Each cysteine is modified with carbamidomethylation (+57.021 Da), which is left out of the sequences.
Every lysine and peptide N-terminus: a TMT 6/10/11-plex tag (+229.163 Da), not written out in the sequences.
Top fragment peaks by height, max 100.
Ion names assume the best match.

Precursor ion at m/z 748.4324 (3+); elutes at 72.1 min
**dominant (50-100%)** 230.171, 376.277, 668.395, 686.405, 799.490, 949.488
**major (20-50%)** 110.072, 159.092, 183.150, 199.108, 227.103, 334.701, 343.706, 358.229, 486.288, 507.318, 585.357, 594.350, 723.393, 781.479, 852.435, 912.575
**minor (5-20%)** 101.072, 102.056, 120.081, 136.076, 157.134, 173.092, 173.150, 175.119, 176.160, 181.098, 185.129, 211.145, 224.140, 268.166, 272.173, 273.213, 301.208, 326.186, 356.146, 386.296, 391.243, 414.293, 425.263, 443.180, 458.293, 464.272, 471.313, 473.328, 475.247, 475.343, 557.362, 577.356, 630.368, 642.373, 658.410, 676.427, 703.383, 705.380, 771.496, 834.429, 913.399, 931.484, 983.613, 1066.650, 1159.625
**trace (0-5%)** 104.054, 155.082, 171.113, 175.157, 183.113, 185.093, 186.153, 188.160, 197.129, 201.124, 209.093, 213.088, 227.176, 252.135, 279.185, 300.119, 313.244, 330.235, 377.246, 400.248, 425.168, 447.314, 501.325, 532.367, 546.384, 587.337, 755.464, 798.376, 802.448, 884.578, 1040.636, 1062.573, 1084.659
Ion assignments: 376.277: y1+, 507.318: y2+, 594.350: y3+, 723.393: y4+, 852.435: y5+, 949.488: y6+, 475.247: y6++, 1062.573: y7+, 1159.625: y8+, 358.229: b1+, 486.288: b2+, 585.357: b3+, 686.405: b4+, 799.490: b5+, 912.575: b6+, 983.613: b7+, 1084.659: b8+, 705.380: y4-H2O+, 834.429: y5-H2O+, 931.484: y6-H2O+, 668.395: b4-H2O+, 781.479: b5-H2O+, 1066.650: b8-H2O+, 330.235: a1+, 458.293: a2+, 557.362: a3+, 658.410: a4+, 771.496: a5+, 884.578: a6+, 155.082: internal AT-H2O, 157.134: internal LA-CO, 171.113: internal TP-CO, 173.092: internal AT, 181.098: internal TP-H2O, 183.113: internal VT-H2O, 183.150: internal PL-CO, 185.129: internal LA, 199.108: internal TP, 201.124: internal VT, 209.093: internal PE-H2O, 211.145: internal PL, 227.103: internal PE, 227.176: internal IL, 356.146: internal PEE, 443.180: internal PEES, 101.072: imm. Q, 102.056: imm. E, 104.054: imm. M, 230.171: tag ion
Candidates:
1. QQVTILATPLPEESMK (99%)
Elemental formula: C94[13C]8H173N21[15N]2O30S
Error: +4.7 ppm
Cleavages seen: 15 of 15
Protein match: Syntaxin-4 (Stx4, P70452)
Residues: 65-80
Taxon: Mus musculus
Precursor neutral mass: 2242.275 Da

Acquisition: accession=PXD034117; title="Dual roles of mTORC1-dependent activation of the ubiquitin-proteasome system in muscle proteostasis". Organism: Mus musculus. Recorded for this sample: material: skeletal muscle. Enzyme: trypsin. The peptides were measured on Q Exactive HF.